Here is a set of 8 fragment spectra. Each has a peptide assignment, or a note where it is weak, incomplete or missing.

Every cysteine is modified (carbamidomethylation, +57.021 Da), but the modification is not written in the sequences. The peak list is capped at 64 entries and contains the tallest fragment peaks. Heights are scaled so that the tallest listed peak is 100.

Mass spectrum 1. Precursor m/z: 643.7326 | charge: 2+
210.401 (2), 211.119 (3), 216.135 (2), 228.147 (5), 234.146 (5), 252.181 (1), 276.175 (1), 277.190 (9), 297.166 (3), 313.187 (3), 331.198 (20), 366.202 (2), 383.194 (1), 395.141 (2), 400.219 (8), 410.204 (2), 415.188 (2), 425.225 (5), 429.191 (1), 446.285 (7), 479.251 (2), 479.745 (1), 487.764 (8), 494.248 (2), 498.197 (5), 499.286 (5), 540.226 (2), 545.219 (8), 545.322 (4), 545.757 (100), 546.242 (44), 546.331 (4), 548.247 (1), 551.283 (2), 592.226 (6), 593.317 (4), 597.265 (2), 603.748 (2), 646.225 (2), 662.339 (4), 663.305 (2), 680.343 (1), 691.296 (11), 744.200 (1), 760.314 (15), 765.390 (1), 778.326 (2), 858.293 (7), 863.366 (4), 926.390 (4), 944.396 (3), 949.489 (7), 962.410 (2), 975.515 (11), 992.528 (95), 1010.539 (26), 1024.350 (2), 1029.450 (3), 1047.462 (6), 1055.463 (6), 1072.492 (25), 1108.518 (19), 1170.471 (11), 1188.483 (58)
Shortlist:
1. ARS[Phospho]QS[Phospho]VS[Phospho]PSK (prob. 0.98)
Modified residues: phosphorylation on S3, phosphorylation on S5 and phosphorylation on S7; Molecular formula: C42H78N15O25P3; Monoisotopic mass: 1285.4506 Da; Source protein: Splicing factor, suppressor of white-apricot homolog (SFSWAP, Q12872); Precursor neutral mass: 1285.451 Da; Order not fixed by the main ion series: A1-R2, Q4-S5, S9-K10
Peak identities:
210.401 2 unknown
211.119 3 b2-NH3
216.135 2 y2-H2O
228.147 5 b2
234.146 5 y2
252.181 1 unknown
276.175 1 unknown
277.190 9 unknown
297.166 3 b3-H3PO4
313.187 3 y3-H2O
331.198 20 y3
366.202 2 unknown
383.194 1 unknown
395.141 2 b3
400.219 8 y4-H3PO4
410.204 2 unknown
415.188 2 unknown
425.225 5 b4-H3PO4
429.191 1 unknown
446.285 7 unknown
479.251 2 unknown
479.745 1 unknown
487.764 8 unknown
494.248 2 unknown
498.197 5 y4
499.286 5 y5-H3PO4
540.226 2 unknown
545.219 8 unknown
545.322 4 unknown
545.757 100 unknown
546.242 44 unknown
546.331 4 unknown
548.247 1 unknown
551.283 2 unknown
592.226 6 b5-H3PO4
593.317 4 unknown
597.265 2 y5
603.748 2 unknown
646.225 2 unknown
662.339 4 unknown
663.305 2 unknown
680.343 1 unknown
691.296 11 b6-H3PO4
744.200 1 unknown
760.314 15 unknown
765.390 1 unknown
778.326 2 unknown
858.293 7 b7-H3PO4
863.366 4 unknown
926.390 4 unknown
944.396 3 unknown
949.489 7 unknown
962.410 2 unknown
975.515 11 unknown
992.528 95 unknown
1010.539 26 unknown
1024.350 2 unknown
1029.450 3 unknown
1047.462 6 unknown
1055.463 6 unknown
1072.492 25 unknown
1108.518 19 unknown
1170.471 11 unknown
1188.483 58 unknown

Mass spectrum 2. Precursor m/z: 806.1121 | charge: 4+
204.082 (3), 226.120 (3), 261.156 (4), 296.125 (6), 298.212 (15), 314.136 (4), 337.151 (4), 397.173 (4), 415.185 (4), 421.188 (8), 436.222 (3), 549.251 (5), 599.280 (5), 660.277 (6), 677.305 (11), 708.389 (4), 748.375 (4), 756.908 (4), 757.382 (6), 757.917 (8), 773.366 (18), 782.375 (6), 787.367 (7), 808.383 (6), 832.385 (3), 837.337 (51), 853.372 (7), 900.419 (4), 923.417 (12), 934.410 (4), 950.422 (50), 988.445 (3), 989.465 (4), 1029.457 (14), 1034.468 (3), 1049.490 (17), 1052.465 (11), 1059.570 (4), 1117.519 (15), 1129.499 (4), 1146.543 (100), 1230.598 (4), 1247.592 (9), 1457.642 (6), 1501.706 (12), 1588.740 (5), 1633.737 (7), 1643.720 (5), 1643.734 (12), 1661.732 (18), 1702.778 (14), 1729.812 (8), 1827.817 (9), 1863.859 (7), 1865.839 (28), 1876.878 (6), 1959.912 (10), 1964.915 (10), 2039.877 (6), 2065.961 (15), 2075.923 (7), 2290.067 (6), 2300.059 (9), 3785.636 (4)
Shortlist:
1. EDKPEGQS[Phospho]PVKAEWPSETPVLCQQCGGK (prob. 0.90)
Modified residues: phosphorylation on S8; Molecular formula: C133H210N37O50PS2; Monoisotopic mass: 3220.4206 Da; Source protein: (E3-independent) E2 ubiquitin-conjugating enzyme (UBE2O, Q9C0C9); Precursor neutral mass: 3220.419 Da; Order not fixed by the main ion series: E1-W14, P15-S16, G26-K28
Peak identities:
204.082 3 unknown
226.120 3 unknown
261.156 4 y3
296.125 6 internal PSE-H2O
298.212 15 unknown
314.136 4 internal PSE
337.151 4 unknown
397.173 4 unknown
415.185 4 internal PSET
421.188 8 y4
436.222 3 unknown
549.251 5 y5
599.280 5 unknown
660.277 6 y6-NH3
677.305 11 y6
708.389 4 unknown
748.375 4 unknown
756.908 4 unknown
757.382 6 unknown
757.917 8 unknown
773.366 18 unknown
782.375 6 b14-H3PO4++
787.367 7 unknown
808.383 6 unknown
832.385 3 unknown
837.337 51 y7
853.372 7 b8-H3PO4
900.419 4 unknown
923.417 12 b16++
934.410 4 unknown
950.422 50 y8
988.445 3 unknown
989.465 4 b18-H3PO4++
1029.457 14 b18-H2O++
1034.468 3 unknown
1049.490 17 y9
1052.465 11 unknown
1059.570 4 unknown
1117.519 15 unknown
1129.499 4 unknown
1146.543 100 y10
1230.598 4 unknown
1247.592 9 y11
1457.642 6 b13-H2O
1501.706 12 unknown
1588.740 5 unknown
1633.737 7 a14
1643.720 5 b14-H2O
1643.734 12 unknown
1661.732 18 b14
1702.778 14 unknown
1729.812 8 unknown
1827.817 9 b16-H2O
1863.859 7 unknown
1865.839 28 unknown
1876.878 6 b17-H3PO4
1959.912 10 unknown
1964.915 10 unknown
2039.877 6 unknown
2065.961 15 unknown
2075.923 7 unknown
2290.067 6 unknown
2300.059 9 unknown
3785.636 4 unknown

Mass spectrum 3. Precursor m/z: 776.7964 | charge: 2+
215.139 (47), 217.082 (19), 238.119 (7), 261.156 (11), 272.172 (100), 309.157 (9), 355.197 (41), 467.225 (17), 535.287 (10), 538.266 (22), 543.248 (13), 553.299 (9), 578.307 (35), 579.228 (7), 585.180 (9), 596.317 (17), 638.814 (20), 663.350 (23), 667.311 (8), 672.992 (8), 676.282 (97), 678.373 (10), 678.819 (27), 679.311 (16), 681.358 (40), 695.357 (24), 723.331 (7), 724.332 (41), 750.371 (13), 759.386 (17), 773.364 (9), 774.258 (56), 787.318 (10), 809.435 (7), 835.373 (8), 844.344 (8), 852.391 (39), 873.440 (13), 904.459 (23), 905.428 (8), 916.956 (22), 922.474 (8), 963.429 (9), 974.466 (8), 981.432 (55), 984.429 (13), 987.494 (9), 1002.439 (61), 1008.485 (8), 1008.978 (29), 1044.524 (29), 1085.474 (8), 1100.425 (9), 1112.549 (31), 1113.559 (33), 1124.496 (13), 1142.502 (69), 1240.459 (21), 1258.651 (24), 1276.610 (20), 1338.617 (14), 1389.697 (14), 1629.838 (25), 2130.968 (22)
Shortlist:
1. TLGT[Phospho]PTQPGS[Phospho]T[Phospho]PR (prob. 0.95)
Modified residues: phosphorylation on T4, phosphorylation on S10 and phosphorylation on T11; Molecular formula: C55H96N17O29P3; Monoisotopic mass: 1551.5773 Da; Source protein: Nucleoporin NUP35 (NUP35, Q8NFH5); Precursor neutral mass: 1551.578 Da; Order not fixed by the main ion series: T1-L2, G3-Q7, P8-S10, P12-R13
Peak identities:
215.139 47 b2
217.082 19 unknown
238.119 7 unknown
261.156 11 unknown
272.172 100 y2
309.157 9 unknown
355.197 41 b4-H3PO4
467.225 17 unknown
535.287 10 unknown
538.266 22 unknown
543.248 13 unknown
553.299 9 b6-H3PO4
578.307 35 unknown
579.228 7 y5-H3PO4
585.180 9 unknown
596.317 17 unknown
638.814 20 unknown
663.350 23 unknown
667.311 8 unknown
672.992 8 unknown
676.282 97 y6-H3PO4
678.373 10 unknown
678.819 27 unknown
679.311 16 unknown
681.358 40 b7-H3PO4
695.357 24 unknown
723.331 7 unknown
724.332 41 unknown
750.371 13 unknown
759.386 17 unknown
773.364 9 unknown
774.258 56 y6
787.318 10 unknown
809.435 7 unknown
835.373 8 unknown
844.344 8 unknown
852.391 39 unknown
873.440 13 unknown
904.459 23 unknown
905.428 8 unknown
916.956 22 unknown
922.474 8 unknown
963.429 9 unknown
974.466 8 unknown
981.432 55 unknown
984.429 13 unknown
987.494 9 unknown
1002.439 61 b10-H3PO4
1008.485 8 unknown
1008.978 29 unknown
1044.524 29 unknown
1085.474 8 unknown
1100.425 9 b10
1112.549 31 unknown
1113.559 33 unknown
1124.496 13 unknown
1142.502 69 unknown
1240.459 21 y11-H3PO4
1258.651 24 unknown
1276.610 20 unknown
1338.617 14 unknown
1389.697 14 unknown
1629.838 25 unknown
2130.968 22 unknown

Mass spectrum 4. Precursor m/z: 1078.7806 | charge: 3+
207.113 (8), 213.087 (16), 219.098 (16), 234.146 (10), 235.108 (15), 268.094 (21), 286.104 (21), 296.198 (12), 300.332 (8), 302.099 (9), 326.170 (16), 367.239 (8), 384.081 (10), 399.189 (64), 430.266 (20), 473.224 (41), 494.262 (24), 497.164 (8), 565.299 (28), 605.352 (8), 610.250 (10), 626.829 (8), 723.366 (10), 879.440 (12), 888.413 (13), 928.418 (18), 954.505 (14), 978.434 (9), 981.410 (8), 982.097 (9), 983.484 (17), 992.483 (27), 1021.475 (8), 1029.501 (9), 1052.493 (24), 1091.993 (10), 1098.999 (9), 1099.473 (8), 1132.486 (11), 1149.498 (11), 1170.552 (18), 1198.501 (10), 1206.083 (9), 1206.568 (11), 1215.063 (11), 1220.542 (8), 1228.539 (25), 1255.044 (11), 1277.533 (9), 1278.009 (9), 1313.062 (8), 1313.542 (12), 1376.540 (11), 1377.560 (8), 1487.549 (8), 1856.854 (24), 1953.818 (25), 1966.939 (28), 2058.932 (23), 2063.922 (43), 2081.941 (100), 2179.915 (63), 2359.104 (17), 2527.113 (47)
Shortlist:
1. DTS[Phospho]LLASATDPEPCSS[Phospho]PHRPQMVS[Phospho]PVSK (prob. 0.55)
2. DT[Phospho]SLLASATDPEPCSS[Phospho]PHRPQMVS[Phospho]PVSK (prob. 0.15)
3. DTS[Phospho]LLASATDPEPCS[Phospho]SPHRPQMVS[Phospho]PVSK (prob. 0.15)
Source protein: Protein TMED8 (TMED8, Q6PL24); Precursor neutral mass: 3233.320 Da
Peak identities under the best match:
207.113 8 unknown
213.087 16 internal DP
219.098 16 unknown
234.146 10 y2
235.108 15 unknown
268.094 21 unknown
286.104 21 b3-H3PO4
296.198 12 unknown
300.332 8 unknown
302.099 9 unknown
326.170 16 unknown
367.239 8 unknown
384.081 10 b3
399.189 64 b4-H3PO4
430.266 20 y4
473.224 41 unknown
494.262 24 unknown
497.164 8 b4
565.299 28 unknown
605.352 8 unknown
610.250 10 b5
626.829 8 unknown
723.366 10 unknown
879.440 12 unknown
888.413 13 unknown
928.418 18 y16-H3PO4++
954.505 14 y9-H3PO4
978.434 9 unknown
981.410 8 unknown
982.097 9 unknown
983.484 17 unknown
992.483 27 unknown
1021.475 8 unknown
1029.501 9 unknown
1052.493 24 y9
1091.993 10 unknown
1098.999 9 unknown
1099.473 8 unknown
1132.486 11 unknown
1149.498 11 unknown
1170.552 18 unknown
1198.501 10 y20++
1206.083 9 unknown
1206.568 11 unknown
1215.063 11 unknown
1220.542 8 unknown
1228.539 25 y22-H3PO4++
1255.044 11 unknown
1277.533 9 y22++
1278.009 9 unknown
1313.062 8 y23++
1313.542 12 unknown
1376.540 11 unknown
1377.560 8 unknown
1487.549 8 unknown
1856.854 24 unknown
1953.818 25 y16
1966.939 28 unknown
2058.932 23 unknown
2063.922 43 unknown
2081.941 100 y18-H3PO4
2179.915 63 y18
2359.104 17 unknown
2527.113 47 y23-H3PO4

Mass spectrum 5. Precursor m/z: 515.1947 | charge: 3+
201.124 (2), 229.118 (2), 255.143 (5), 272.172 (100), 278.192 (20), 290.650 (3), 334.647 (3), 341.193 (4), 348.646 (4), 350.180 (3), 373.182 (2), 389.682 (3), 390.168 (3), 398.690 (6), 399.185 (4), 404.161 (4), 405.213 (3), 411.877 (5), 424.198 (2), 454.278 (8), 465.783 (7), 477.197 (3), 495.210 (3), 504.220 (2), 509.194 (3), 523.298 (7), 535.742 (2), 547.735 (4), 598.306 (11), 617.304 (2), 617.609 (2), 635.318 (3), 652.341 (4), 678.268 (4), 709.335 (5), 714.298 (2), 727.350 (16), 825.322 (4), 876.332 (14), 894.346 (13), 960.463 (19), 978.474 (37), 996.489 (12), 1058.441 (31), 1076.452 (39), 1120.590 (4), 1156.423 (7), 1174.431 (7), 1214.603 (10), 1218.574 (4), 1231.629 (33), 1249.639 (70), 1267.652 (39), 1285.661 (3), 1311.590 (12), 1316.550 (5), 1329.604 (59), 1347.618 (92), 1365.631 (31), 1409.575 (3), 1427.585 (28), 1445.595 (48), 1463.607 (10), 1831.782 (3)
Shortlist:
1. ESRRS[Phospho]ES[Phospho]LS[Phospho]PR (prob. 0.85)
2. ES[Phospho]RRSES[Phospho]LS[Phospho]PR (prob. 0.05)
Modified residues: phosphorylation on S5, phosphorylation on S7 and phosphorylation on S9; Molecular formula: C51H93N20O29P3; Monoisotopic mass: 1542.5630 Da; Source protein: Protein SCAF11 (SCAF11, Q99590); Precursor neutral mass: 1542.562 Da; Order not fixed by the main ion series: E1-R3, R4-S5, S7-S9, P10-R11
Peak identities under the best match:
201.124 2 unknown
229.118 2 unknown
255.143 5 y2-NH3
272.172 100 y2
278.192 20 unknown
290.650 3 unknown
334.647 3 unknown
341.193 4 y3-H3PO4
348.646 4 b5++
350.180 3 unknown
373.182 2 b3
389.682 3 unknown
390.168 3 unknown
398.690 6 unknown
399.185 4 unknown
404.161 4 b6-H2O++
405.213 3 unknown
411.877 5 unknown
424.198 2 unknown
454.278 8 y4-H3PO4
465.783 7 unknown
477.197 3 unknown
495.210 3 unknown
504.220 2 b8-H3PO4++
509.194 3 precursor-H2O+++
523.298 7 unknown
535.742 2 unknown
547.735 4 unknown
598.306 11 b5-H3PO4
617.304 2 unknown
617.609 2 unknown
635.318 3 unknown
652.341 4 unknown
678.268 4 b5-H2O
709.335 5 unknown
714.298 2 unknown
727.350 16 b6-H3PO4
825.322 4 b6
876.332 14 unknown
894.346 13 b7-H3PO4
960.463 19 unknown
978.474 37 unknown
996.489 12 unknown
1058.441 31 unknown
1076.452 39 unknown
1120.590 4 unknown
1156.423 7 unknown
1174.431 7 b9-H3PO4
1214.603 10 unknown
1218.574 4 unknown
1231.629 33 unknown
1249.639 70 unknown
1267.652 39 unknown
1285.661 3 unknown
1311.590 12 unknown
1316.550 5 y10-H3PO4
1329.604 59 unknown
1347.618 92 unknown
1365.631 31 unknown
1409.575 3 unknown
1427.585 28 unknown
1445.595 48 unknown
1463.607 10 unknown
1831.782 3 unknown

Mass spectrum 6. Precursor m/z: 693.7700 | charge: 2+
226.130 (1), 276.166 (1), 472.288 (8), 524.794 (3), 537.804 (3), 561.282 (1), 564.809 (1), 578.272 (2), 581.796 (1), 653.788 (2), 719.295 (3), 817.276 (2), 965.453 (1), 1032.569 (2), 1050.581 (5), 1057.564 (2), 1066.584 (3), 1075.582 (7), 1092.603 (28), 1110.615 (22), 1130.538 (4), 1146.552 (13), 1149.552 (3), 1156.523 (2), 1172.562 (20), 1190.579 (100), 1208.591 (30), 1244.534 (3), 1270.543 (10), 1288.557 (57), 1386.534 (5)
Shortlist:
1. S[Phospho]RS[Phospho]RTS[Phospho]PVTR (prob. 0.60)
2. S[Phospho]RSRT[Phospho]S[Phospho]PVTR (prob. 0.25)
3. S[Phospho]RS[Phospho]RT[Phospho]SPVTR (prob. 0.05)
Source protein: Serine/arginine repetitive matrix protein 2 (SRRM2, Q9UQ35); Precursor neutral mass: 1385.525 Da
Peak identities under the best match:
226.130 1 b2-H3PO4
276.166 1 y2
472.288 8 y4
524.794 3 unknown
537.804 3 unknown
561.282 1 y9-H3PO4++
564.809 1 unknown
578.272 2 unknown
581.796 1 unknown
653.788 2 unknown
719.295 3 unknown
817.276 2 b6-H3PO4
965.453 1 y8-H3PO4
1032.569 2 unknown
1050.581 5 unknown
1057.564 2 unknown
1066.584 3 unknown
1075.582 7 unknown
1092.603 28 unknown
1110.615 22 unknown
1130.538 4 unknown
1146.552 13 unknown
1149.552 3 unknown
1156.523 2 unknown
1172.562 20 unknown
1190.579 100 unknown
1208.591 30 unknown
1244.534 3 unknown
1270.543 10 unknown
1288.557 57 unknown
1386.534 5 precursor

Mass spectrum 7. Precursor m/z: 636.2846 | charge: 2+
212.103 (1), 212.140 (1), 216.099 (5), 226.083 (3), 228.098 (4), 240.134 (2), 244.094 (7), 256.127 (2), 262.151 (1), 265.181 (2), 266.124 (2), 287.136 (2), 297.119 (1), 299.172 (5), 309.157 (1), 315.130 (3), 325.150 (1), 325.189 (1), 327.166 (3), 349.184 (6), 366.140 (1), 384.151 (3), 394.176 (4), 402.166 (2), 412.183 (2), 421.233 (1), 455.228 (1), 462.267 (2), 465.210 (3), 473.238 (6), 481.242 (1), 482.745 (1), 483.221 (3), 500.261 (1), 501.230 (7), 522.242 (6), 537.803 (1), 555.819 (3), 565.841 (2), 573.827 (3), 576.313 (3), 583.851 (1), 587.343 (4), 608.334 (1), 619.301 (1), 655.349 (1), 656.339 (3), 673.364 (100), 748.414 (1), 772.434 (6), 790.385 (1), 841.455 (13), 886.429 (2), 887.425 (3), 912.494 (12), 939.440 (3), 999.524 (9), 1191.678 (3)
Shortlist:
1. SSSAS[Phospho]VPNLSSR (prob. 0.99)
Modified residues: phosphorylation on S5; Molecular formula: C47H83N16O23P; Monoisotopic mass: 1270.5555 Da; Source protein: E3 ubiquitin-protein ligase HECTD1 (HECTD1, Q9ULT8); Precursor neutral mass: 1270.555 Da; Order not fixed by the main ion series: S1-A4, S11-R12
Peak identities:
212.103 1 internal PN
212.140 1 unknown
216.099 5 unknown
226.083 3 unknown
228.098 4 unknown
240.134 2 unknown
244.094 7 b3-H2O
256.127 2 unknown
262.151 1 y2
265.181 2 unknown
266.124 2 unknown
287.136 2 unknown
297.119 1 unknown
299.172 5 unknown
309.157 1 unknown
315.130 3 b4-H2O
325.150 1 unknown
325.189 1 internal PNL
327.166 3 unknown
349.184 6 y3
366.140 1 unknown
384.151 3 unknown
394.176 4 unknown
402.166 2 b5-H3PO4
412.183 2 unknown
421.233 1 y8-H3PO4++
455.228 1 unknown
462.267 2 y4
465.210 3 unknown
473.238 6 unknown
481.242 1 unknown
482.745 1 unknown
483.221 3 unknown
500.261 1 y10-H3PO4++
501.230 7 b6-H3PO4
522.242 6 unknown
537.803 1 unknown
555.819 3 unknown
565.841 2 unknown
573.827 3 unknown
576.313 3 y5
583.851 1 unknown
587.343 4 unknown
608.334 1 unknown
619.301 1 unknown
655.349 1 y6-H2O
656.339 3 y6-NH3
673.364 100 y6
748.414 1 unknown
772.434 6 y7
790.385 1 unknown
841.455 13 y8-H3PO4
886.429 2 unknown
887.425 3 unknown
912.494 12 y9-H3PO4
939.440 3 y8
999.524 9 y10-H3PO4
1191.678 3 unknown

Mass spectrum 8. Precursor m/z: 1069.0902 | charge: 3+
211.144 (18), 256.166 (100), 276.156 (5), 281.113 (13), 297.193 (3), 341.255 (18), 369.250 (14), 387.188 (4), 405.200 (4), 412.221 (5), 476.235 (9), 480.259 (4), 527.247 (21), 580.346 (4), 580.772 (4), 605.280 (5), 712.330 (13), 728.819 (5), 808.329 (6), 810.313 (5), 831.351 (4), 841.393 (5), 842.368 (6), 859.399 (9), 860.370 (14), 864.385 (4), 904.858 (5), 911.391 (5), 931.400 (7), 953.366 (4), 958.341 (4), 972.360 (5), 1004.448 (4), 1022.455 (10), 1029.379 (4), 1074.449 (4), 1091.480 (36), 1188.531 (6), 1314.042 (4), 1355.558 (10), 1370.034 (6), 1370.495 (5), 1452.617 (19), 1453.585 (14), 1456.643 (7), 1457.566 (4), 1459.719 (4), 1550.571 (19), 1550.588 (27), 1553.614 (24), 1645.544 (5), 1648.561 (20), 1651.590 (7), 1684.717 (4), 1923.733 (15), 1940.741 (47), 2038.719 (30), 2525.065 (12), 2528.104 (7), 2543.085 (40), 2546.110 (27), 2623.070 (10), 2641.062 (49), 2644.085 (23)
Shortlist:
1. AALIPGGLS[Phospho]DGQFYSPPES[Phospho]EAGS[Phospho]EEAEEK (prob. 0.65)
2. AALIPGGLSDGQFYS[Phospho]PPES[Phospho]EAGS[Phospho]EEAEEK (prob. 0.15)
Source protein: STARD3 N-terminal-like protein (STARD3NL, O95772); Precursor neutral mass: 3204.249 Da
Peak identities under the best match:
211.144 18 unknown
256.166 100 b3
276.156 5 y2
281.113 13 unknown
297.193 3 unknown
341.255 18 a4
369.250 14 b4
387.188 4 y3-H2O
405.200 4 y3
412.221 5 unknown
476.235 9 y4
480.259 4 unknown
527.247 21 unknown
580.346 4 b7
580.772 4 unknown
605.280 5 y5
712.330 13 unknown
728.819 5 unknown
808.329 6 unknown
810.313 5 unknown
831.351 4 unknown
841.393 5 unknown
842.368 6 unknown
859.399 9 unknown
860.370 14 y8-H3PO4
864.385 4 unknown
904.858 5 unknown
911.391 5 unknown
931.400 7 y9-H3PO4
953.366 4 unknown
958.341 4 y8
972.360 5 unknown
1004.448 4 unknown
1022.455 10 unknown
1029.379 4 y9
1074.449 4 unknown
1091.480 36 unknown
1188.531 6 unknown
1314.042 4 unknown
1355.558 10 unknown
1370.034 6 y25-H3PO4++
1370.495 5 y24++
1452.617 19 unknown
1453.585 14 unknown
1456.643 7 unknown
1457.566 4 unknown
1459.719 4 b15-H3PO4
1550.571 19 unknown
1550.588 27 y14-H3PO4
1553.614 24 unknown
1645.544 5 unknown
1648.561 20 y14
1651.590 7 unknown
1684.717 4 unknown
1923.733 15 unknown
1940.741 47 unknown
2038.719 30 unknown
2525.065 12 unknown
2528.104 7 unknown
2543.085 40 unknown
2546.110 27 unknown
2623.070 10 unknown
2641.062 49 unknown
2644.085 23 unknown

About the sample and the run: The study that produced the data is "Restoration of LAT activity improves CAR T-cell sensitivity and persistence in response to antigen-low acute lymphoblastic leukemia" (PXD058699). This sample is of Homo sapiens origin. Digest: trypsin. Recorded on Q Exactive HF-X. Note that fragments of known charge are reported as if singly charged.